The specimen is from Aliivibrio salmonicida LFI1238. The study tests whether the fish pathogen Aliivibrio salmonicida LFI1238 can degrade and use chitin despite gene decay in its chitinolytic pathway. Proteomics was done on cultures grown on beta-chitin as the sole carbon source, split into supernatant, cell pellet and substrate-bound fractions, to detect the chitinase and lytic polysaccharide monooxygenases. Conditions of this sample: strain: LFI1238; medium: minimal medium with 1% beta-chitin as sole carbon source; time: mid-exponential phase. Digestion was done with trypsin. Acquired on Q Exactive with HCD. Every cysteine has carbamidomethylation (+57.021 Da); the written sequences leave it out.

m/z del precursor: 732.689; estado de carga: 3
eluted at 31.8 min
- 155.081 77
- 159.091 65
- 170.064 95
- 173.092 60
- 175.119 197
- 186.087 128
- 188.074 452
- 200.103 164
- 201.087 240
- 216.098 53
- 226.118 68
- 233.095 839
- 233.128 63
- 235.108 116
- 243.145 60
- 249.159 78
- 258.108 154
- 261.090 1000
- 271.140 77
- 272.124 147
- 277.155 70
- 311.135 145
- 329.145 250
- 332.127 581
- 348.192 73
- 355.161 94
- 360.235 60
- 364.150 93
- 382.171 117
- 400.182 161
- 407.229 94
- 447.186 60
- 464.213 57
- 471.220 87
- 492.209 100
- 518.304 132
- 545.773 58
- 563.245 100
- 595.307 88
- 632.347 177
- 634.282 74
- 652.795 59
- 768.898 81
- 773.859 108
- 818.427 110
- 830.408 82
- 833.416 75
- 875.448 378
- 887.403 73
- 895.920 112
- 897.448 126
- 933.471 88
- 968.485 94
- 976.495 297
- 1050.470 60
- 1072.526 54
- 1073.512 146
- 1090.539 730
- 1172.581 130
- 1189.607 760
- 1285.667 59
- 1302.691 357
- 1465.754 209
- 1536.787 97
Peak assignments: 175.119 -> y1 | 360.235 -> y3 | 518.304 -> y5 | 632.347 -> y6 | 818.427 -> y7 | 875.448 -> y8 | 976.495 -> y9 | 1090.539 -> y10 | 545.773 -> y10^2 | 1189.607 -> y11 | 595.307 -> y11^2 | 1302.691 -> y12 | 1465.754 -> y13 | 1536.787 -> y14 | 768.898 -> y14^2 | 833.416 -> y15^2 | 897.448 -> y17^2 | 968.485 -> y19^2 | 261.090 -> b2 | 332.127 -> b3 | 1072.526 -> y10-18 | 1073.512 -> y10-17 | 1172.581 -> y11-17 | 1285.667 -> y12-17 | 233.095 -> a2 | 173.092 -> internal EA-28 | 200.103 -> internal AAG | 201.087 -> internal EA | 216.098 -> internal NT | 235.108 -> internal AY | 249.159 -> internal YI-28 | 258.108 -> internal GAE | 271.140 -> internal AAGA | 272.124 -> internal EAA | 277.155 -> internal YI | 329.145 -> internal EAAG | 348.192 -> internal AYI | 364.150 -> internal EAY | 159.091 -> immonium W
Proposed sequence: MEAAGAEAYIVNTGWNGTGKR - confident, 99%
Explained intensity: 76%; Backbone bonds with an ion: 16 of 20; Protein's organism: Aliivibrio salmonicida; Precursor neutral mass: 2195.045 Da; Stretches of unproven order: M1-E2, G5-A6, G17-T18, G19-K20